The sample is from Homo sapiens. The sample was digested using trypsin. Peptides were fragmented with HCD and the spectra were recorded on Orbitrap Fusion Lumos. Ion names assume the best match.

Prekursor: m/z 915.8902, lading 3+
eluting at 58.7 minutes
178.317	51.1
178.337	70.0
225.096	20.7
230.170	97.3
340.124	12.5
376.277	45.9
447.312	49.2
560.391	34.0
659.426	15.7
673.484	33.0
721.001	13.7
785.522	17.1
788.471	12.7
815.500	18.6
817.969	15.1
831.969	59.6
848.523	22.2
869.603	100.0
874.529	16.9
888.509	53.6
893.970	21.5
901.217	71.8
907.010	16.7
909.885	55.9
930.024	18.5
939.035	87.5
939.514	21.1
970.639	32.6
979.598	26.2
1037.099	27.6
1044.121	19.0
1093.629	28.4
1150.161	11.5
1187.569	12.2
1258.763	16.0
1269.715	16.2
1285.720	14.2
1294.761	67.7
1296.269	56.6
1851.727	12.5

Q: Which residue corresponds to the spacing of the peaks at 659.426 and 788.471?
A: The gap amounts to 129.045; the matching residue is glutamate (E) at residue mass 129.043.

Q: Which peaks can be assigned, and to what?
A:
376.277	y1
447.312	y2
560.391	y3
673.484	y4
869.603	y6
970.639	y7
721.001	y9++
785.522	y10++
979.598	y14++
1044.121	y15++
815.500	y16+++
848.523	y17+++
659.426	b4
788.471	b5
831.969	b11++
888.509	b12++
939.035	b13++
1037.099	b15++
1093.629	b16++
1150.161	b17++
930.024	b13-H2O++
909.885	p-H2O+++
230.170	tag ion

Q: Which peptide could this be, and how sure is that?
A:
* TTVK[TMT6plex]ESATEEK[TMT6plex]LTPVLLAK[TMT6plex]: 99%